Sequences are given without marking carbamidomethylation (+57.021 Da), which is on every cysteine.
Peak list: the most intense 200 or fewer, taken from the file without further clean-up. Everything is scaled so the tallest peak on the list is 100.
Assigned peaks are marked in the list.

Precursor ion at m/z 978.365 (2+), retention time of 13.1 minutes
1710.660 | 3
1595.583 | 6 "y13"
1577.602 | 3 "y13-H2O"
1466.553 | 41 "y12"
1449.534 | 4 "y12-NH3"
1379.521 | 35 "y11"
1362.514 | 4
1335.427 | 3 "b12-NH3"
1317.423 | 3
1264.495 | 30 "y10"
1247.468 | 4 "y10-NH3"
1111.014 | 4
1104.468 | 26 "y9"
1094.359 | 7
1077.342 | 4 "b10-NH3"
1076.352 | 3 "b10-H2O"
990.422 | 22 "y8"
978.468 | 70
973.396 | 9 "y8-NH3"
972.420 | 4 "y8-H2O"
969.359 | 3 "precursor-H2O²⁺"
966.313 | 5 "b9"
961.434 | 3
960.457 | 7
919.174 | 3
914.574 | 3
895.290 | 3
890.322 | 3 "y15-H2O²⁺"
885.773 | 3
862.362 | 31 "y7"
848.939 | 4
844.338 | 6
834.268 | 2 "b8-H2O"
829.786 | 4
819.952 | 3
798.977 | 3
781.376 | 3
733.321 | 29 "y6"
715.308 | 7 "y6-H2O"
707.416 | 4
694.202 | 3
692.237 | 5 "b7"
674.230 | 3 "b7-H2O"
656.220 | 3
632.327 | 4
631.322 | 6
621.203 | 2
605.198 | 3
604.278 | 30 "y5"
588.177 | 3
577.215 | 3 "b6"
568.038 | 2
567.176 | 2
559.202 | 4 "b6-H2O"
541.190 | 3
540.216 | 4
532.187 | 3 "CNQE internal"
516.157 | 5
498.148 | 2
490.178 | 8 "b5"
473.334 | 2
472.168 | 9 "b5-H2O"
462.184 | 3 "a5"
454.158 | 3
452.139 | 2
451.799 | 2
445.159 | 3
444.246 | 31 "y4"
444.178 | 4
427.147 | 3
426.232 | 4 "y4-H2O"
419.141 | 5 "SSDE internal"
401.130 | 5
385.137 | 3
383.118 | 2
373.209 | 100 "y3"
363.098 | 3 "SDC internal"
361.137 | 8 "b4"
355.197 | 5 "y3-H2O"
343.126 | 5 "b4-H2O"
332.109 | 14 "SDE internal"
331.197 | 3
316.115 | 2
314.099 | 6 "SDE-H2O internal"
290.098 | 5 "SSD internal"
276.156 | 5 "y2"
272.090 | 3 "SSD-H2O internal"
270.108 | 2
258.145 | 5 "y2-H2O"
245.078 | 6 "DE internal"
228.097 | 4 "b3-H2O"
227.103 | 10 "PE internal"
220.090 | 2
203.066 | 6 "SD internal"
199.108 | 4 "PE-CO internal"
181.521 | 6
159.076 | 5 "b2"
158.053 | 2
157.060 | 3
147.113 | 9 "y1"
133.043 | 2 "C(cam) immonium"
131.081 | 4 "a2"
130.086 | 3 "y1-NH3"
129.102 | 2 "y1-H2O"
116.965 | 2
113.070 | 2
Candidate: ASSDESDCNQEECAPEK
Reliability: high, 99%
Elemental formula: C73H114N22O37S2
Theoretical neutral mass: 1954.7157 Da
Share of listed intensity explained: 72%
Bonds covered: 14 of 16
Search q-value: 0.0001
Protein match: Uncharacterized protein (KIW84_056192, A0A9D4WYN2)
Protein positions: 40-56
Precursor neutral mass: 1954.715 Da
Order not shown by the fragments: A1-S2, S3-D4

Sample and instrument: Organism: Lathyrus oleraceus. Experimental condition: material: chloroplast membrane fraction; extract: sucrose gradient membrane fraction, in-gel tryptic digest. The enzyme used for digestion was trypsin. Spectra from Orbitrap Eclipse.